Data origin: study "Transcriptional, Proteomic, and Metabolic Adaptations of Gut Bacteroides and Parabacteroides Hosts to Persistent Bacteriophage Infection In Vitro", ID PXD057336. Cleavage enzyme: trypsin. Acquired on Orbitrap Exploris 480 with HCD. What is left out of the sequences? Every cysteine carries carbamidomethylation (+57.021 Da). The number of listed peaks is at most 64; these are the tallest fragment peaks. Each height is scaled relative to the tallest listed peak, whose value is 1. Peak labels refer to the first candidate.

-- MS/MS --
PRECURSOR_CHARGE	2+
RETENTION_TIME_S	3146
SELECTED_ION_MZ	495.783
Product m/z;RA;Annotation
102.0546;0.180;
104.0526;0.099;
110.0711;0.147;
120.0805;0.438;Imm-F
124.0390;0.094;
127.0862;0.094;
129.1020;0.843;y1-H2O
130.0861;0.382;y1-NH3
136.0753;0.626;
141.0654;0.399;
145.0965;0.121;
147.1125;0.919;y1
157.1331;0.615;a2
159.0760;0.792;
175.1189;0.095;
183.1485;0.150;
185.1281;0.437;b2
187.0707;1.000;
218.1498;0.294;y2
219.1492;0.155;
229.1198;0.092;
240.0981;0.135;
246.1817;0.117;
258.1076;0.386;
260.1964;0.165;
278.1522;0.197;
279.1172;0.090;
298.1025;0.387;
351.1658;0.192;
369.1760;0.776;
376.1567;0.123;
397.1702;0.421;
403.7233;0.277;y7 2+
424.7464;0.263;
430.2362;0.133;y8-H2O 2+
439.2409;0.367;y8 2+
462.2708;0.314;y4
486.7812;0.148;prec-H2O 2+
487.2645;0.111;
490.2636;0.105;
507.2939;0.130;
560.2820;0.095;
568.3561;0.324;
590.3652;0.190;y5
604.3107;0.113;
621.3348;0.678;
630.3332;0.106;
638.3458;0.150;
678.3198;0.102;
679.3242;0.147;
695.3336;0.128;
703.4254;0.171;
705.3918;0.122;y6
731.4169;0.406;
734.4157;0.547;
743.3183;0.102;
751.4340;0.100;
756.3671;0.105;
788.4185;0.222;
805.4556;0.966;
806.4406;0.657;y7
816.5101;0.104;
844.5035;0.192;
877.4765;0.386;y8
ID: IATDKPFAK
Confidence: very strong, 99%
Other contenders: n/a
Modified residues: none
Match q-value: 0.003
Neutral mass: 989.551 Da
Peptide ends: one end was not made by the enzyme